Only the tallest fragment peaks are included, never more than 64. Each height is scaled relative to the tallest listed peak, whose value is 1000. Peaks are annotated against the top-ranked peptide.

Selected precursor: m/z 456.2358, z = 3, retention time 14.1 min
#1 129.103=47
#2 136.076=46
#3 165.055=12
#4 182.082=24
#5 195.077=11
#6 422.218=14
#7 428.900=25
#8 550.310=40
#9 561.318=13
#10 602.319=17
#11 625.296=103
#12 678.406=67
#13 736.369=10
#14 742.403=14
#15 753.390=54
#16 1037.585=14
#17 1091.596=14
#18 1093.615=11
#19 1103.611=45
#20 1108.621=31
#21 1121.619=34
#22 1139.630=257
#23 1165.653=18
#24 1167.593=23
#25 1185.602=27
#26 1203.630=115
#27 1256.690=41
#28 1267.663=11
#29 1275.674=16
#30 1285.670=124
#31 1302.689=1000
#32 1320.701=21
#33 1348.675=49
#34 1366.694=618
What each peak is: 182.08 y1 +Y | 625.30 y5 | 753.39 y6 +K | 1037.59 y8 +RK | 1108.62 y9 +A | 742.40 b6 | 736.37 y6-17 | 1091.60 y9-17 | 195.08 b2-64 | 422.22 b4-64 | 550.31 b5-64 | 678.41 b6-64 | 1121.62 b10-64 | 1366.69 precursor | 136.08 imm Y
Assignment: [Gln->pyro-Glu]-QM[Oxidation]ARKKARESY (strong, 90%)
Elemental formula: C57H95N19O18S | Monoisotopic mass: 1365.6823 Da | Precursor error: +2.4 ppm | Organism: Homo sapiens | Stretches of unproven order: Q1-M2, R4-K5, A7-S10

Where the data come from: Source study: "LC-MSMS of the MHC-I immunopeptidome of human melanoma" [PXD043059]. Organism(s): Homo sapiens. Experimental condition: extract: MHC class I immunoprecipitated peptides. No enzymatic digestion preceded the measurement of these peptides. Instrument = orbitrap.